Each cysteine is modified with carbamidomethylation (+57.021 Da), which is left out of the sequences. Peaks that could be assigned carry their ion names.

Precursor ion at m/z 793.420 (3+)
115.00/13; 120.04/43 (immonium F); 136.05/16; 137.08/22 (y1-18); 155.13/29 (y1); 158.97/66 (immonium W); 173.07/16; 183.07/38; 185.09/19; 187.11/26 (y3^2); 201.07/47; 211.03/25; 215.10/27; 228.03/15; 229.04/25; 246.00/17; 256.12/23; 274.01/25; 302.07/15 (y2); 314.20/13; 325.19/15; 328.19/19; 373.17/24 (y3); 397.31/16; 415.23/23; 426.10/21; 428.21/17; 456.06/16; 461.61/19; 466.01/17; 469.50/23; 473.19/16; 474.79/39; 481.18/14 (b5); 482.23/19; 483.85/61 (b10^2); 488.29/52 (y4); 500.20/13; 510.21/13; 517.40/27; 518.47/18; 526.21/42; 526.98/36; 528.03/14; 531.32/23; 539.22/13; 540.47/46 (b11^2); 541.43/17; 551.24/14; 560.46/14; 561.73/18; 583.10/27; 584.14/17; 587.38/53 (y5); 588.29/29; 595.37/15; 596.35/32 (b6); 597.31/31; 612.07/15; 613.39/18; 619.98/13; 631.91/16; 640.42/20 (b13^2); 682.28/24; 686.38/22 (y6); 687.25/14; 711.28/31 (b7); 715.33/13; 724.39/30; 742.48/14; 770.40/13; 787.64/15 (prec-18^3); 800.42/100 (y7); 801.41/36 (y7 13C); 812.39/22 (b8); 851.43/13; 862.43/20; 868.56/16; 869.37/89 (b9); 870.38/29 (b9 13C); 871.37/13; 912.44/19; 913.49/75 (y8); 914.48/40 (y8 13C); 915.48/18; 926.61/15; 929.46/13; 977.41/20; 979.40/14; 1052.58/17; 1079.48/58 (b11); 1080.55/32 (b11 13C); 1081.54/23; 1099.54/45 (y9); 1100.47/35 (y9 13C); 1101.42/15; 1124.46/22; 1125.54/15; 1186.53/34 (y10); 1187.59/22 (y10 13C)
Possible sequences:
1) GR(+10)GVTDDTGPLLSWINVVDAFK(+8)	very high, 99%
Modifications: a heavy SILAC label on R2 and a heavy SILAC label on K22 | Matched intensity: 46% | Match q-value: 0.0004 | Protein: Cys-Gly metallodipeptidase DUG1 (DUG1, P43616) | Organism: Saccharomyces cerevisiae

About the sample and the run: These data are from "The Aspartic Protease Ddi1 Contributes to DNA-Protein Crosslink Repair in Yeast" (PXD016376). The sample derives from Saccharomyces cerevisiae. Recorded for this sample: material: chromatin fraction. Protein digestion was performed with trypsin. Fragmentation by HCD; spectra measured on Orbitrap Fusion. The fragment scans are low resolution (about ±0.5 m/z).